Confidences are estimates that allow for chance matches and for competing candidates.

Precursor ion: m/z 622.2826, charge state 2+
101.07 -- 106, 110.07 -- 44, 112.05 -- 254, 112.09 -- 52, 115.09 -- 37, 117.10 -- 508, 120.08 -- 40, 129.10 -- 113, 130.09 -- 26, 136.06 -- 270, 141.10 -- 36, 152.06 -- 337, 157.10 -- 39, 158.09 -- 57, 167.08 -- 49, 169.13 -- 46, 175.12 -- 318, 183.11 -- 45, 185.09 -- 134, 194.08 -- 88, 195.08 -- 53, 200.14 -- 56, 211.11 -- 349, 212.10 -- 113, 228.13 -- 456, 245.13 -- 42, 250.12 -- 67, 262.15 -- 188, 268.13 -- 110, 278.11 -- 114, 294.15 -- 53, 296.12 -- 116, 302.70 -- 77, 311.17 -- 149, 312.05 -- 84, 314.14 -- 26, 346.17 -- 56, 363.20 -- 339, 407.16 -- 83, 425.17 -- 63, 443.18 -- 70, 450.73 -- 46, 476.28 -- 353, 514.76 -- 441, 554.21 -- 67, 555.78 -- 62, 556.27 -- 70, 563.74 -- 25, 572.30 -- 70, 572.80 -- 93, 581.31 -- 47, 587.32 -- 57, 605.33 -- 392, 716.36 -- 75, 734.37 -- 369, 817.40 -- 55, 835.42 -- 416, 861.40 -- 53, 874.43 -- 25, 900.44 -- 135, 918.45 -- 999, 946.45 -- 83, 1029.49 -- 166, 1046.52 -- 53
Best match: VQT(ph)TEELTSR (confidence 0.99)
Calculated monoisotopic mass: 1242.5493 Da
Matched intensity: 52%
Bonds covered: 8 of 9
Protein: Autophagy-related protein 22 (apg-11, Q7SG38)
Protein positions: 374-383
Species: Neurospora crassa
Observed mass: 1242.551 Da
Order taken from the database: V1-Q2
Identified fragments:
immonium Q 101.07
immonium R-NH3 112.09
y1-NH3+ 158.09
y1+ 175.12
a2+ 200.14
b2-NH3+ 211.11
b2+ 228.13
y2-NH3+ 245.13
y2+ 262.15
b3-H3PO4+ 311.17
y3-NH3+ 346.17
y3+ 363.20
y4+ 476.28
y9-H2O++ 563.74
y5-H2O+ 587.32
y5+ 605.33
y6+ 734.37
y7-H2O+ 817.40
y7+ 835.42
y8-H3PO4+ 918.45
y9-H3PO4+ 1046.52

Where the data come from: The biological material was derived from Neurospora crassa. Recorded for this sample: strain: FGSC 2489; genotype: wild type; medium: Vogel's salts, pre-grown on 2% sucrose; treatment: D-galacturonic acid + L-rhamnose; dose: 1 mM each; time: 2 minute; extract: IMAC phosphopeptide enrichment. The digest was prepared with trypsin. The experiment used Q Exactive as its mass spectrometer.